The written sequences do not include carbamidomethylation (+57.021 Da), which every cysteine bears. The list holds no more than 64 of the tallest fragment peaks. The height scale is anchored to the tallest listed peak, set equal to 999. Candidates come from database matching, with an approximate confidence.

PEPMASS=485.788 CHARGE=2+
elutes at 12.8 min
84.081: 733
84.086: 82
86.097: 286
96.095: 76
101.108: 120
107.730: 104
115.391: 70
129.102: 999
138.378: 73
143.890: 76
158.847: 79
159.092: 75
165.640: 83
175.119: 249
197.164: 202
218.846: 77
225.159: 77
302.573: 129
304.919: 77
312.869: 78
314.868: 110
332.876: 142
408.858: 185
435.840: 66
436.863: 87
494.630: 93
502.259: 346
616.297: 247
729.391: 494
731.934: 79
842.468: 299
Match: KLLNPTER (high)
Calculated monoisotopic mass: 969.5607 Da; Matched intensity: 48%; Bond coverage: 5 of 7; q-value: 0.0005; Species: Aspergillus brasiliensis; Observed mass: 969.561 Da
Peak labels:
84.081: 733 <imm. K-NH3>
84.086: 82 <?>
86.097: 286 <imm. L/I>
96.095: 76 <?>
101.108: 120 <a1>
107.730: 104 <?>
115.391: 70 <?>
129.102: 999 <?>
138.378: 73 <?>
143.890: 76 <?>
158.847: 79 <?>
159.092: 75 <?>
165.640: 83 <?>
175.119: 249 <y1>
197.164: 202 <?>
218.846: 77 <?>
225.159: 77 <b2-NH3>
302.573: 129 <?>
304.919: 77 <?>
312.869: 78 <?>
314.868: 110 <?>
332.876: 142 <?>
408.858: 185 <?>
435.840: 66 <?>
436.863: 87 <?>
494.630: 93 <?>
502.259: 346 <y4>
616.297: 247 <y5>
729.391: 494 <y6>
731.934: 79 <?>
842.468: 299 <y7>

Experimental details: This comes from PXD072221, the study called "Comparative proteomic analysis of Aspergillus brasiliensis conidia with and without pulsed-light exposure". This one is from Aspergillus brasiliensis CBS 101740. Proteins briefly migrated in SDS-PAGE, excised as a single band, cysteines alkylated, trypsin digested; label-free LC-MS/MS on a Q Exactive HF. Conditions of this sample: strain: CBS 101740; material: conidia; treatment: pulsed light; dose: 1.24 J/cm2. Protein digestion was performed with trypsin. Mass spectrometer used: Q Exactive HF.